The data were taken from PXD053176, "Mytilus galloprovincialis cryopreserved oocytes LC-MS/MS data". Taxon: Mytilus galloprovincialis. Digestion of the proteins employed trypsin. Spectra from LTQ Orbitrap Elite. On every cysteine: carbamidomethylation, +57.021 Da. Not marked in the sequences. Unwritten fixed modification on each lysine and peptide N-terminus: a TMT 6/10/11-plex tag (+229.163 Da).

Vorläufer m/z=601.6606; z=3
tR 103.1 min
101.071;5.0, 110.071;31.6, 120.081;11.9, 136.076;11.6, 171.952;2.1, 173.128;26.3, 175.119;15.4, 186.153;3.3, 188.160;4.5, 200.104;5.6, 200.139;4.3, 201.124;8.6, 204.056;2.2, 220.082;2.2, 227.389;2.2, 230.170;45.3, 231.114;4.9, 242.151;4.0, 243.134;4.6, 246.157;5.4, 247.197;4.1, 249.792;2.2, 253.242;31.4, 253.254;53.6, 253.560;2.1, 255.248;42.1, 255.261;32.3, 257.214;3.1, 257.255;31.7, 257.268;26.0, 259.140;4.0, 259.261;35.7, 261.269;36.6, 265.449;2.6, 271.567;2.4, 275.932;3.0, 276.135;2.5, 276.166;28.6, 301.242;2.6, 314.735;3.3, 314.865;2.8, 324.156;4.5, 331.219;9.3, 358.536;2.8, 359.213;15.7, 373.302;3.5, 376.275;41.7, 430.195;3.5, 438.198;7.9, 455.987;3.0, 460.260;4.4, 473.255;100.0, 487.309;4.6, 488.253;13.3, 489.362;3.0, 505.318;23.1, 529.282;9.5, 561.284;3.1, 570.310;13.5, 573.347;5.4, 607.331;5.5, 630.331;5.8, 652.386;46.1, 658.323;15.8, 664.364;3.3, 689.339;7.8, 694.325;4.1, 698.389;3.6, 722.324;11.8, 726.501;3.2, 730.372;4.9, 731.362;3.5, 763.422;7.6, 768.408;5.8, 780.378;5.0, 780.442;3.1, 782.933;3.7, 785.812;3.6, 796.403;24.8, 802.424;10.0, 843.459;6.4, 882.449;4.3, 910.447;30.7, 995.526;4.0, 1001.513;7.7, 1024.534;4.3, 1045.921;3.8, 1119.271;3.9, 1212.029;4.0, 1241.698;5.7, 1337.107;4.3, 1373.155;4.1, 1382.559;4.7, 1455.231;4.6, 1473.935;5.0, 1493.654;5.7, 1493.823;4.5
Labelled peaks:
101.071: immonium Q
120.081: immonium F
230.170: intact tag
324.156: int(PPE)
331.219: a1
359.213: b1
376.275: y1
438.198: int(NPPE)
473.255: b2
487.309: y2-H2O
505.318: y2
570.310: b3
652.386: y3
763.422: y4-NH3
768.408: a5
780.442: y4
796.403: b5
882.449: a6
910.447: b6
Suggested sequence: ENPPENIQFEK 0.99
Modifications: only the fixed ones | Elemental formula: C75[13C]8H129N17[15N]2O25 | Mass error: -0.9 ppm | Share of listed intensity explained: 36% | Backbone bonds with an ion: 9 of 10 | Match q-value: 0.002 | Protein: Histone chaperone ASF1 (MGAL_10B052268, A0A8B6FYM9) | Position in protein: 124-134 | Observed mass: 1801.960 Da